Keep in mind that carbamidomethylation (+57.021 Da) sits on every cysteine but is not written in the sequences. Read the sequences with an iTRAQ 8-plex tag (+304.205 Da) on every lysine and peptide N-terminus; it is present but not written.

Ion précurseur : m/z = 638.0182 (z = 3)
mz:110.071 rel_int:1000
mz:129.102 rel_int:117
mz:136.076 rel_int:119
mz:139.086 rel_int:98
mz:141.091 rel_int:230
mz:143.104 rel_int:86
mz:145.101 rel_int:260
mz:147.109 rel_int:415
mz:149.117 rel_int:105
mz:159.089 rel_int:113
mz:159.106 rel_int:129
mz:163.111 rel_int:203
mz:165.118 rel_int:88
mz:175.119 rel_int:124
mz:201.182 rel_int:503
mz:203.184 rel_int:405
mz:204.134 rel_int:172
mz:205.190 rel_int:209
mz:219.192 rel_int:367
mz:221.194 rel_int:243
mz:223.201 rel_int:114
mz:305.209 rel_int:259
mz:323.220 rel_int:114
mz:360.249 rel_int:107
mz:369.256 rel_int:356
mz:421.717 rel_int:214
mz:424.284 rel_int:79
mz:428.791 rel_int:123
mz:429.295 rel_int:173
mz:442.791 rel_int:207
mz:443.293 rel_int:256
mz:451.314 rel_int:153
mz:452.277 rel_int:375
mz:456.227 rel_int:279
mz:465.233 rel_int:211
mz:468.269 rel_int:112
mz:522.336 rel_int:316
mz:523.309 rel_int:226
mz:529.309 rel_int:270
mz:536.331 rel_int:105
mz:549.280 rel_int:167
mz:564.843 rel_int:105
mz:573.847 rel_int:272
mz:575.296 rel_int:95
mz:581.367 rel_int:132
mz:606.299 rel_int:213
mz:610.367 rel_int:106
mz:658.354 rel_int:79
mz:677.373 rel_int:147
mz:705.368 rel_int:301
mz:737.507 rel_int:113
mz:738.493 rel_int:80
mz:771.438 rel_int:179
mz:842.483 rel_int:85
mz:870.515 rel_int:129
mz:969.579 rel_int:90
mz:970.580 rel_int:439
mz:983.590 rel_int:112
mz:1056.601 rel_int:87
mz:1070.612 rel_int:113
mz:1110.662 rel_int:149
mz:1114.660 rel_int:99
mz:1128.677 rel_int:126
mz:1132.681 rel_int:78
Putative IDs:
1. EN[Deamidated]GVHSLVIEPVSAR: 0.98
Formula: C76[13C]7H138N23[15N]O27; Theoretical neutral mass: 1911.0368 Da; Precursor mass error: -2.1 ppm; Explained intensity: 28%; Backbone bonds with an ion: 10 of 14; Measured neutral mass: 1911.033 Da
Peak identities: 110.07 (imm H) | 175.12 (y1) | 421.72 (b5^2+) | 456.23 (b6-H2O^2+) | 465.23 (b6^2+) | 529.31 (y5) | 549.28 (b2) | 606.30 (b3) | 658.35 (y6) | 677.37 (a4) | 705.37 (b4) | 771.44 (y7) | 870.52 (y8) | 983.59 (y9) | 1070.61 (y10)

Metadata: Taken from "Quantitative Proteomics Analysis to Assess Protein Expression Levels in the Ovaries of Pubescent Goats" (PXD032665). The sample was prepared from Capra hircus. Sample details: strain: Anhui white goat; material: ovary; itraq mix: prepubertal and pubertal ovaries. Digestion: trypsin. Data acquired on Q Exactive HF.